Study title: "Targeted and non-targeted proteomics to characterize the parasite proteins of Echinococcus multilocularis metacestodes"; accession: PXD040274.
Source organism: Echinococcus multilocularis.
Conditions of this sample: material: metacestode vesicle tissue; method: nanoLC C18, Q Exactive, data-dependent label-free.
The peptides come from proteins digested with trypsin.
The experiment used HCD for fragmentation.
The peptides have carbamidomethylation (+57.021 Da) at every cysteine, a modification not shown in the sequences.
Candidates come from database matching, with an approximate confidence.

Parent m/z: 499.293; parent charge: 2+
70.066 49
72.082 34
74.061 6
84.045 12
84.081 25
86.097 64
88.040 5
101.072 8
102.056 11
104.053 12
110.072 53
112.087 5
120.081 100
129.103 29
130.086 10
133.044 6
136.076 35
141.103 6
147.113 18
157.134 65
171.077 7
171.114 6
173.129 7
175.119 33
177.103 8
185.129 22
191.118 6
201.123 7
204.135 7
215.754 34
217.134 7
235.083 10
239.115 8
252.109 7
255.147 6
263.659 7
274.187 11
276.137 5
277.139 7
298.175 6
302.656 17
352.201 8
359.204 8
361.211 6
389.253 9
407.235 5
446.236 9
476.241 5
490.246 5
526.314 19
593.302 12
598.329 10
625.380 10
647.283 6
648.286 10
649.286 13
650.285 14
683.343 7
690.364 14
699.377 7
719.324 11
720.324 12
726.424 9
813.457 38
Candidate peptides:
1. AISTVHTIR (99%)
Theoretical neutral mass: 996.5716 Da | Matched intensity: 38% | Source protein: protein-synthesizing GTPase (EmuJ_000490900, A0A068XYW2) | Organism: Echinococcus multilocularis | Measured neutral mass: 996.571 Da | Residues whose order the peaks leave open: A1-I2, T7-I8
Peak identities:
72.082	imm. V
74.061	imm. T
86.097	imm. L/I
110.072	imm. H
112.087	imm. R-NH3
157.134	a2
175.119	y1
185.129	b2
255.147	y4-NH3++
263.659	y4++
352.201	HTI internal
389.253	y3
407.235	y7++
526.314	y4
625.380	y5
726.424	y6
813.457	y7